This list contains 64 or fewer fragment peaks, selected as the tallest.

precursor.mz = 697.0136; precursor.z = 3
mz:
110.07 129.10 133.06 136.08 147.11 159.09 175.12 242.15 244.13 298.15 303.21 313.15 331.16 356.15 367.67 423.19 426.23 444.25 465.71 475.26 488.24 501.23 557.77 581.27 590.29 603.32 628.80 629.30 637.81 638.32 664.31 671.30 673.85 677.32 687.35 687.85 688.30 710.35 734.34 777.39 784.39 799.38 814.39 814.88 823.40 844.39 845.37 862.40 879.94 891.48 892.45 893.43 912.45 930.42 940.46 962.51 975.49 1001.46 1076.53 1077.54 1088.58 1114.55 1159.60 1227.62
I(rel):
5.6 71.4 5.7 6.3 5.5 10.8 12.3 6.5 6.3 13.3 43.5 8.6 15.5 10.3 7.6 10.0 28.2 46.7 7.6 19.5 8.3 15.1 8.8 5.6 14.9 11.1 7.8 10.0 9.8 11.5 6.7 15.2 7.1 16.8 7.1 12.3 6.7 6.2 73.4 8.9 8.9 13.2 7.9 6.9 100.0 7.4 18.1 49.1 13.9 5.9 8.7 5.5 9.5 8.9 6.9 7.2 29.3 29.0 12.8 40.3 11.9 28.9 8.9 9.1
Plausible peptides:
  SDKLPEEMALLQGSN[Deamidated]GDKR, probability 99%
PTMs: deamidation on N15 | Chemical formula: C86H145N25O33S | Monoisotopic mass: 2088.0157 Da | Mass error: +1.5 ppm | Share of listed intensity explained: 69% | Bonds covered: 14 of 18 | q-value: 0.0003 | Protein: Cell surface glycoprotein MUC18 (Mcam, Q8R2Y2) | Residues: 616-634 | Precursor neutral mass: 2088.019 Da | Residues the ladder does not order: S1-K3, P5-E6, G16-D17
Interpreted peaks: y1 (175.12), internal LQ (242.15), internal DK (244.13), y2 (303.21), b3-H2O (313.15), b3 (331.16), internal PEE (356.15), y7++ (367.67), y8-NH3++ (423.19), b4-H2O (426.23), b4 (444.25), b8++ (465.71), y4 (475.26), y9++ (488.24), b9++ (501.23), b10++ (557.77), y5 (590.29), internal PEEMAL (671.30), y6 (677.32), y13++ (710.35), y7 (734.34), b7 (799.38), y15-H2O++ (814.39), y15-NH3++ (814.88), y15++ (823.40), y8-H2O (844.39), y8-NH3 (845.37), y8 (862.40), y16++ (879.94), b8 (930.42), y9 (975.49), b9 (1001.46), y10 (1088.58), b10 (1114.55), y11 (1159.60), b11 (1227.62)

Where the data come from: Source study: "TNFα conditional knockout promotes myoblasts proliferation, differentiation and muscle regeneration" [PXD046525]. Taxon: Mus musculus. Nuclear/cytoplasmic protein kit extraction, sonication, acetone precipitation, trypsin digestion, DTT/IAA; nanoLC (EASY-nLC 1200, 25 cm C18, 90 min gradient) on Orbitrap Exploris 480 with FAIMS (-45/-65 V), DDA top-25 HCD. The peptides result from digestion with trypsin. For these measurements the instrument was Orbitrap Exploris 480 and fragmentation was done by HCD.